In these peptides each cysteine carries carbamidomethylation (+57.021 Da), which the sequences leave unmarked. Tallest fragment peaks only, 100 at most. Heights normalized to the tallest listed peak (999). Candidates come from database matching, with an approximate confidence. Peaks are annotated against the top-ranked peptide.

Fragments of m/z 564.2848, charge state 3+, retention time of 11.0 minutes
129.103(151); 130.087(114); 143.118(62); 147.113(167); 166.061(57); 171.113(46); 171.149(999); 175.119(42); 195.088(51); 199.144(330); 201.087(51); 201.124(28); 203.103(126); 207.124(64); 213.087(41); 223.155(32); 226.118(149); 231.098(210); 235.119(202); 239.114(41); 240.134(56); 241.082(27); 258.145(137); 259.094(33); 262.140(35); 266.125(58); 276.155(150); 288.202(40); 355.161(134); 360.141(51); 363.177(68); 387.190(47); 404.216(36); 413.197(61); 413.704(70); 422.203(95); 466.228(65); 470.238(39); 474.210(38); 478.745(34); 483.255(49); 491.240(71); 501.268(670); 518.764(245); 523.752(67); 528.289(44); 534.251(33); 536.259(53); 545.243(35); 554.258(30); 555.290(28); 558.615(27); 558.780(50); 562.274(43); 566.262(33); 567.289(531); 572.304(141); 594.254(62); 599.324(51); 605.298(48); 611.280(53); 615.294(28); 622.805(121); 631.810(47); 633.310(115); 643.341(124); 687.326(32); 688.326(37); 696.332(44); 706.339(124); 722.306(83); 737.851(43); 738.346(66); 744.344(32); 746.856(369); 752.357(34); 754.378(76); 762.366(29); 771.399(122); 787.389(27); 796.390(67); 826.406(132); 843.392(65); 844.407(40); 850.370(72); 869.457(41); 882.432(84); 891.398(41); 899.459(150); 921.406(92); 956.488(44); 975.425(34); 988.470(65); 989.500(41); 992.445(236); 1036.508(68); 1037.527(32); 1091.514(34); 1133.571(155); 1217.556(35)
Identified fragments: 147.113 (y1) | 276.155 (y2) | 404.216 (y3) | 501.268 (y4) | 572.304 (y5) | 643.341 (y6) | 771.399 (y7) | 899.459 (y8) | 518.764 (y9^2+) | 1133.571 (y10) | 567.289 (y10^2+) | 631.810 (y11^2+) | 696.332 (y12^2+) | 746.856 (y13^2+) | 796.390 (y14^2+) | 199.144 (b2) | 129.103 (y1-H2O) | 130.087 (y1-NH3) | 258.145 (y2-H2O) | 387.190 (y3-NH3) | 483.255 (y4-H2O) | 754.378 (y7-NH3) | 882.432 (y8-NH3) | 558.780 (y10-NH3^2+) | 622.805 (y11-H2O^2+) | 687.326 (y12-H2O^2+) | 737.851 (y13-H2O^2+) | 738.346 (y13-NH3^2+) | 787.389 (y14-H2O^2+) | 171.149 (a2) | 558.615 (prec-NH3^3+) | 201.124 (int. VT) | 203.103 (int. TE-CO) | 207.124 (int. PH-CO) | 213.087 (int. TE-H2O) | 226.118 (int. PQ) | 231.098 (int. TE) | 235.119 (int. PH) | 240.134 (int. AAP) | 241.082 (int. EE-H2O) | 259.094 (int. EE) | 266.125 (int. HQ) | 355.161 (int. PQE) | 360.141 (int. TEE) | 363.177 (int. PHQ) | 491.240 (int. PHQQ) | 562.274 (int. PHQQA) | 633.310 (int. PHQQAA)
Sequence: VVTEEPHQQAAPQEK, 0.99
Elemental formula: C72H115N21O26; Calculated monoisotopic mass: 1689.8322 Da; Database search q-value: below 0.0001; Neutral mass: 1689.833 Da; Residues the ladder does not order: none

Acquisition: Proteolysis: trypsin. The technique used to fragment the peptides was HCD.